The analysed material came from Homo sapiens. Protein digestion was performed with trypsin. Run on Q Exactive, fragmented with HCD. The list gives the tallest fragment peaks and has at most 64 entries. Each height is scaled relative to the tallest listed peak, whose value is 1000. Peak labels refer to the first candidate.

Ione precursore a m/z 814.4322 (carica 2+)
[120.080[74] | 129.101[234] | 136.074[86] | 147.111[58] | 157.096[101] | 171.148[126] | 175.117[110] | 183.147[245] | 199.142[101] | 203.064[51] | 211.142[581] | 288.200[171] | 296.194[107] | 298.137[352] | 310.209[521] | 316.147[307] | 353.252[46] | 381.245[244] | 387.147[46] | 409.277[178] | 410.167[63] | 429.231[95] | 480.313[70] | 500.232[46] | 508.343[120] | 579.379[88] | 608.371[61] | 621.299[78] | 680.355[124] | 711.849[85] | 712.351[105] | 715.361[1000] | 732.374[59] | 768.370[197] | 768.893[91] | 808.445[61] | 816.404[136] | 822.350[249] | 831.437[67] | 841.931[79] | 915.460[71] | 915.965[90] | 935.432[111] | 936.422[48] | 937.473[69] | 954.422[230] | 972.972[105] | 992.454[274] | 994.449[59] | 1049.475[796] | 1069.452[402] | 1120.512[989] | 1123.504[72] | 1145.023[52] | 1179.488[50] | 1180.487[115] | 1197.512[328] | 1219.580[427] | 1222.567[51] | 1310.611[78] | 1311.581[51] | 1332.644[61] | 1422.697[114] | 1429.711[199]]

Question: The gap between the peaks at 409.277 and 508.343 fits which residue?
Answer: Measured gap 99.066 versus residue mass 99.068: a match to valine (V).

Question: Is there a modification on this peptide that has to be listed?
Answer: No, none to report.

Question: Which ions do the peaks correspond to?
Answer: 175.117 is y1+, 822.350 is y7+, 935.432 is y8+, 992.454 is y9+, 1049.475 is y10+, 1120.512 is y11+, 1219.580 is y12+, 1429.711 is y14+, 715.361 is y14++, 199.142 is b2+, 296.194 is b3+, 409.277 is b4+, 508.343 is b5+, 579.379 is b6+, 171.148 is a2+, 183.147 is int(PL-CO), 211.142 is int(PL), 310.209 is int(VPL), 381.245 is int(PLVA)

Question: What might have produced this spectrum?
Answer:
1) VVPLVAGGICQCLAER (confident)